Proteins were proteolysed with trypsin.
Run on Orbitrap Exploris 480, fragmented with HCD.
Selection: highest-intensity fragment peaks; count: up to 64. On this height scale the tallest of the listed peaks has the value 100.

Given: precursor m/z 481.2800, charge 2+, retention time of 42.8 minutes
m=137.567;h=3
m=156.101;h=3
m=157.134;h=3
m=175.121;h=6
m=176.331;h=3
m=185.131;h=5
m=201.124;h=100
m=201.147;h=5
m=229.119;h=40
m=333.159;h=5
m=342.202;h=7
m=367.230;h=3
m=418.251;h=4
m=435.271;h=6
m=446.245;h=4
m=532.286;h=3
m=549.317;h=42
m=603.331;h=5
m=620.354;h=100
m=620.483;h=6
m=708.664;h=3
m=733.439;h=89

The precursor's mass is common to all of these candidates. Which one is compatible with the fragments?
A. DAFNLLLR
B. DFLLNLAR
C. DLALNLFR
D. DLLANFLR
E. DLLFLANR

Candidate D: DLLANFLR.

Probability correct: 99%
Interpreted peaks: 157.134 (int LA-CO); 175.121 (y1); 185.131 (int LA); 201.124 (a2); 229.119 (b2); 333.159 (int ANF); 342.202 (b3); 418.251 (y3-NH3); 435.271 (y3); 446.245 (int LANF); 532.286 (y4-NH3); 549.317 (y4); 603.331 (y5-NH3); 620.354 (y5); 733.439 (y6)